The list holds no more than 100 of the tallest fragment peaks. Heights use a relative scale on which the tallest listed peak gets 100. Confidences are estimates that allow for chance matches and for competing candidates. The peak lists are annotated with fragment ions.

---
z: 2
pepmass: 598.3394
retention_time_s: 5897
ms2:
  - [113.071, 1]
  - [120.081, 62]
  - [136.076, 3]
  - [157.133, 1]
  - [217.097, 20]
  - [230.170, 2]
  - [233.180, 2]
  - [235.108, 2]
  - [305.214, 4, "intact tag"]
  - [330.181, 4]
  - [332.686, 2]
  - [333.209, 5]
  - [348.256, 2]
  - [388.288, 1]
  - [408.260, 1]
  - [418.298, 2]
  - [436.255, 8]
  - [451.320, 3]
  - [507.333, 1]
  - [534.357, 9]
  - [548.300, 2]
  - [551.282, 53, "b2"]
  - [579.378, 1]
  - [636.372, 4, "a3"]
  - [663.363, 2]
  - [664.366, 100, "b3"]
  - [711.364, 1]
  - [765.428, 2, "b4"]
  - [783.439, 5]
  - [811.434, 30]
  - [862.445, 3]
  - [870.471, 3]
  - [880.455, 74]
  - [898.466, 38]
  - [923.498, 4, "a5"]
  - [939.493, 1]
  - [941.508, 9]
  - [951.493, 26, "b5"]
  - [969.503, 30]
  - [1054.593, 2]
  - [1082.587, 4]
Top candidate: [TMTpro]-DMITWIL
Probability correct: 50%
Competing matches: [TMTpro]-MDITWIL 20%; other 30%
The peaks leave doubt about the order of one residue pair.
Measured neutral mass: 1194.664 Da

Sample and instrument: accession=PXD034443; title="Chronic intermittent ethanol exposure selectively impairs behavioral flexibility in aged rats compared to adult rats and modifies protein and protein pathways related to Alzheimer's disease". The sample under study is from Rattus norvegicus. Sample details: material: hippocampus; time: aged (70 weeks old at start); tmt mix: ethanol gavage and water gavage rats; fraction: 24. Proteins were proteolysed with trypsin. Recorded on Q Exactive HF.